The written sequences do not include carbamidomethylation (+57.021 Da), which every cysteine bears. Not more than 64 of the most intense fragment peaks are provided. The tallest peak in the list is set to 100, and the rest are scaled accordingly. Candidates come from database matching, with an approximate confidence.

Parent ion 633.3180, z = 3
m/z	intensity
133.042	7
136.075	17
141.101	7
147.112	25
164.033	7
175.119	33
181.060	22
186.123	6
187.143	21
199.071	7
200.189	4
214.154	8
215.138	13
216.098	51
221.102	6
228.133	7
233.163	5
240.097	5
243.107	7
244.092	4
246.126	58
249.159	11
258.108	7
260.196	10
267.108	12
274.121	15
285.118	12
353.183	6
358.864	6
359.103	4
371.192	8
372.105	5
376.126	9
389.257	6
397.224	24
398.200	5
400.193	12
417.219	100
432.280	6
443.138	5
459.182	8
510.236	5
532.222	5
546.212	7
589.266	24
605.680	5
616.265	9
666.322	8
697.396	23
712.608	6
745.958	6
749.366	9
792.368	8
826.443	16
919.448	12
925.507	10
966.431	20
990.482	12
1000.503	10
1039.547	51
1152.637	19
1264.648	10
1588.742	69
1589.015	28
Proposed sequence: SQCIEQLNVEHQTALK (0.99)
Modifications: only the fixed ones
Formula: C79H132N24O28S
Calculated monoisotopic mass: 1896.9364 Da
Error: -2.2 ppm
Share of listed intensity explained: 26%
Bond coverage: 10 of 15
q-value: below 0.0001
Observed mass: 1896.932 Da
Residues whose order the peaks leave open: S1-Q2, I4-Q6, H11-Q12, T13-A14
Fragment ions: 133.042 -> immonium C(cam); 147.112 -> y1; 199.071 -> b2-NH3; 216.098 -> b2; 260.196 -> y2; 353.183 -> IEQ-H2O internal; 359.103 -> b3-NH3; 371.192 -> IEQ internal; 376.126 -> b3; 432.280 -> y4; 697.396 -> y6; 826.443 -> y7; 925.507 -> y8; 1039.547 -> y9; 1152.637 -> y10

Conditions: Organism of origin: Schistosoma mansoni. Enzymatic digestion was performed using trypsin. Data acquired on Q Exactive HF.